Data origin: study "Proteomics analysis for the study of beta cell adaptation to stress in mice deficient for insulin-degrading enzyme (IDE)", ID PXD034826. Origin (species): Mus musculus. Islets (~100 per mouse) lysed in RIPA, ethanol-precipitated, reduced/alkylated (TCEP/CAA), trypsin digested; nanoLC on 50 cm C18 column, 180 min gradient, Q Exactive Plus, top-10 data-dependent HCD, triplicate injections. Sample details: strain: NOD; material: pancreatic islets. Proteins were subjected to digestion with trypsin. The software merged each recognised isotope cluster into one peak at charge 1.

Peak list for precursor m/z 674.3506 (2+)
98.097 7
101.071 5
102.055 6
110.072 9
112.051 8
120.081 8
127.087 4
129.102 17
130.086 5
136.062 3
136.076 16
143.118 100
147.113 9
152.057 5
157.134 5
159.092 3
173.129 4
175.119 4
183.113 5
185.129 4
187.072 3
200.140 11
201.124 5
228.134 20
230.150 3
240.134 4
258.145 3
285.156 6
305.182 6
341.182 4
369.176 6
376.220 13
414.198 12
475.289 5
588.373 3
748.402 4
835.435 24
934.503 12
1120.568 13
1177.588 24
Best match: (cam)-LGGEVSC(cam)LVAGTK (confidence 85%)
Mods: carbamidomethylation on the N-terminus and carbamidomethylation on C7
Molecular formula: C56H98N16O20S
Monoisotopic mass: 1346.6864 Da
Intensity explained: 72%
Cleavages seen: 11 of 12
Order taken from the database: G11-T12
Peak identities:
98.097 7 n/a
101.071 5 n/a
102.055 6 imm. E
110.072 9 n/a
112.051 8 n/a
120.081 8 n/a
127.087 4 n/a
129.102 17 y1-H2O
130.086 5 y1-NH3
136.062 3 n/a
136.076 16 n/a
143.118 100 a1
147.113 9 y1
152.057 5 n/a
157.134 5 n/a
159.092 3 n/a
173.129 4 n/a
175.119 4 n/a
183.113 5 n/a
185.129 4 n/a
187.072 3 internal-GE
200.140 11 a2
201.124 5 n/a
228.134 20 b2
230.150 3 y2-H2O
240.134 4 n/a
258.145 3 n/a
285.156 6 b3
305.182 6 y3
341.182 4 n/a
369.176 6 n/a
376.220 13 y4
414.198 12 b4
475.289 5 y5
588.373 3 y6
748.402 4 y7
835.435 24 y8
934.503 12 y9
1120.568 13 y11
1177.588 24 y12